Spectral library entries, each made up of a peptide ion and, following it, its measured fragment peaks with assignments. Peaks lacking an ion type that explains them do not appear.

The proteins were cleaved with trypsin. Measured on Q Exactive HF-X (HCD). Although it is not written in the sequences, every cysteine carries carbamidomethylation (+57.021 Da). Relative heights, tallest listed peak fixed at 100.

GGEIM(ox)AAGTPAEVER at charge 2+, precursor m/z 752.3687
(115.052, 11) <b2>
(175.121, 14) <y1>
(216.102, 7) <a3>
(219.083, 12) <int(M(ox)A)>
(244.096, 47) <b3>
(261.129, 8) <int(IM(ox))>
(290.120, 7) <int(M(ox)AA)>
(304.167, 9) <y2>
(329.186, 17) <a4>
(357.181, 18) <b4>
(440.218, 9) <b5-CH4SO>
(504.219, 10) <b5>
(511.258, 14) <b6-CH4SO>
(575.256, 14) <b6>
(582.295, 14) <b7-CH4SO>
(646.296, 17) <b7>
(700.372, 68) <y6>
(720.369, 20) <prec-CH4SO^2+>
(743.367, 8) <prec-H2O^2+>
(786.352, 6) <b9-H2O>
(801.418, 17) <y7>
(858.442, 100) <y8>
(929.480, 68) <y9>
(1000.519, 72) <y10>
(1083.555, 21) <y11-CH4SO>
(1147.557, 40) <y11>
Assignment confidence: 99%

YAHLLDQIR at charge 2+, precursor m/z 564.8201
(101.073, 24) <imm. Q>
(110.073, 71) <imm. H>
(136.078, 25) <imm. Y>
(175.121, 21) <y1>
(201.126, 21) <int(LD-CO)>
(207.116, 15) <a2>
(209.108, 12) <int(AH)>
(223.158, 16) <int(HL-CO)>
(229.121, 16) <int(LD)>
(251.154, 25) <int(HL)>
(372.172, 53) <b3>
(416.267, 22) <y3>
(447.768, 100) <y7^2+>
(483.287, 18) <y8^2+>
(531.296, 20) <y4>
(644.381, 76) <y5>
(757.467, 76) <y6>
(894.531, 15) <y7>
Assignment confidence: 99%

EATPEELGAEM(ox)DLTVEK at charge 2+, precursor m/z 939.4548
(129.104, 8) <y1-H2O>
(147.115, 14) <y1>
(199.111, 13) <int(TP)>
(201.090, 24) <b2>
(227.106, 33) <int(PE)>
(258.148, 9) <y2-H2O>
(276.159, 17) <y2>
(284.128, 15) <b3-H2O>
(302.139, 10) <b3>
(356.150, 48) <int(PEE)>
(375.228, 13) <y3>
(469.236, 22) <int(PEEL)>
(476.278, 18) <y4>
(589.361, 8) <y5>
(639.270, 10) <b6-H2O>
(752.356, 10) <b7-H2O>
(756.885, 11) <y14-CH4SO^2+>
(779.876, 11) <y14-H2O^2+>
(788.885, 100) <y14^2+>
(839.410, 15) <y15^2+>
(851.433, 10) <y7>
(980.473, 14) <y8>
(1044.534, 17) <y10-CH4SO>
(1051.515, 14) <y9>
(1108.534, 67) <y10>
(1221.619, 26) <y11>
(1350.659, 14) <y12>
(1576.766, 15) <y14>
Assignment confidence: 99%

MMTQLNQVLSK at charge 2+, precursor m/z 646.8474
(101.073, 15) <imm. Q>
(104.055, 52) <imm. M>
(129.104, 58) <y1-H2O>
(130.088, 21) <y1-NH3>
(147.115, 45) <y1>
(173.131, 13) <int(LS-CO)>
(185.168, 49) <int(VL-CO)>
(201.126, 14) <int(LS)>
(213.163, 40) <int(VL)>
(230.116, 41) <int(TQ)>
(234.148, 52) <y2>
(235.096, 100) <a2>
(263.092, 62) <b2>
(347.233, 42) <y3>
(364.141, 16) <b3>
(446.305, 22) <y4>
(455.268, 11) <int(LNQV)>
(456.275, 12) <y8-H2O^2+>
(574.363, 13) <y5>
(688.410, 63) <y6>
(801.495, 70) <y7>
(912.523, 14) <y8-NH3>
(929.559, 23) <y8>
(1030.605, 79) <y9>
Assignment confidence: 99%